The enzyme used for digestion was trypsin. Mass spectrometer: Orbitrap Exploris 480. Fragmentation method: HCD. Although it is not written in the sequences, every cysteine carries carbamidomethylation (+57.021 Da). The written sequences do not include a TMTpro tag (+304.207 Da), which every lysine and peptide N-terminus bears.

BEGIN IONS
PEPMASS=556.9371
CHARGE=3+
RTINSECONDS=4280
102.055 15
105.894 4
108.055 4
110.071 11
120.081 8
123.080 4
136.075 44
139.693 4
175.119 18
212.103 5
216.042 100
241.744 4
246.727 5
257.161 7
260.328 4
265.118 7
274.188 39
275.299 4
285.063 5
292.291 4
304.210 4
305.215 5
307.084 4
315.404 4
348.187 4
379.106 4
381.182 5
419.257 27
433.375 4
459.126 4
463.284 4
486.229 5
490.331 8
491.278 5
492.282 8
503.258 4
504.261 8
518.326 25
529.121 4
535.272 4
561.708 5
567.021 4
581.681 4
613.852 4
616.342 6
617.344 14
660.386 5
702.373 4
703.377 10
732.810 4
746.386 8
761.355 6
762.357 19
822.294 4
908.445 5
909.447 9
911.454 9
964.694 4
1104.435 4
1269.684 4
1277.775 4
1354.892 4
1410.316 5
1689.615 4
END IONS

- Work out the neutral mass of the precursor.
  The calculation (m/z − 1.00728) × 3 returns 1667.789 Da.

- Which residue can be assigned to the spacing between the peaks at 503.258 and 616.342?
  The gap is 113.084, which matches leucine or isoleucine (L/I), residue mass 113.084.

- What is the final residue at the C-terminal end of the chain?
  R = arginine.

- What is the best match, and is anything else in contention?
  NVY[Phospho]YELNDVR
Reliability: firm, 99%

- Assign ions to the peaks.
  175.12: y1
274.19: y2
503.26: y4
616.34: y5
908.45: y7
419.26: b1
518.33: b2
761.36: b3
257.16: y2-NH3
486.23: y4-NH3
490.33: a2
102.06: immonium E
136.08: immonium Y
216.04: immonium Y(ph)
305.22: whole tag

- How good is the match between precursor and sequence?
  The computed m/z is 556.9366; the error is therefore +0.8 ppm.

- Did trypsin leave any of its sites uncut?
  Zero.

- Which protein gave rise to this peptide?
  Sickle tail protein homolog (KIAA1217, Q5T5P2), residues 242 to 251.

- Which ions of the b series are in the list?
  b1, b2 and b3.